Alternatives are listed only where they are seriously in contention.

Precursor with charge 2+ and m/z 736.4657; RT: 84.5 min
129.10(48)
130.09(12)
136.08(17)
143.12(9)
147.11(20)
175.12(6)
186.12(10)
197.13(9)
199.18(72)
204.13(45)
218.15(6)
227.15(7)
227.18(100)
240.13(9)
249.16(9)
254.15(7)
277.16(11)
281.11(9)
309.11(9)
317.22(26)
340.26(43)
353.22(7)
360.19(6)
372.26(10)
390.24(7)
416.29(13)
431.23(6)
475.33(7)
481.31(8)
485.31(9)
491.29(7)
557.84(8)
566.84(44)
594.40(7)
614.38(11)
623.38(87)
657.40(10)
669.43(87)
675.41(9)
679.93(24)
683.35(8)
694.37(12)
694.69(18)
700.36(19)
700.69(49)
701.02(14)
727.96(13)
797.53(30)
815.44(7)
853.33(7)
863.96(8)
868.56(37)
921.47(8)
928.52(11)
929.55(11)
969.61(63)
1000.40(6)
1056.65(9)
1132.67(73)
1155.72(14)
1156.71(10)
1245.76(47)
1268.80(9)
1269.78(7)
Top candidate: IIIYTAKPGVVIGK
Confidence: 0.99
Lower-ranked matches: none
Monoisotopic mass: 1470.9174 Da; Bonds covered: 11 of 13; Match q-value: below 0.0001
Fragment matches: 129.10 (y1-H2O), 130.09 (y1-NH3), 136.08 (Imm-Y), 147.11 (y1), 186.12 (y2-H2O), 199.18 (a2), 204.13 (y2), 227.18 (b2), 249.16 (int(IY-CO)), 254.15 (int(PGV)), 277.16 (int(IY)), 317.22 (y3), 340.26 (b3), 353.22 (int(PGVV)), 390.24 (int(IIY)), 416.29 (y4), 485.31 (y10 2+), 491.29 (int(IIYT)), 557.84 (y11-H2O 2+), 566.84 (y11 2+), 614.38 (y12-H2O 2+), 623.38 (y12 2+), 657.40 (b6-H2O), 669.43 (y7), 675.41 (b6), 679.93 (y13 2+), 797.53 (y8), 868.56 (y9), 969.61 (y10), 1056.65 (b10), 1132.67 (y11), 1155.72 (b11), 1245.76 (y12), 1268.80 (b12)

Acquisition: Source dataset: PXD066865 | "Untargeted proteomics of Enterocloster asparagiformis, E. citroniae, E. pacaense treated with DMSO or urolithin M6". The sample: material: cell lysate; treatment: vehicle (DMSO); time: 4 h. Digestion was done with trypsin. The spectra were recorded on Orbitrap Fusion.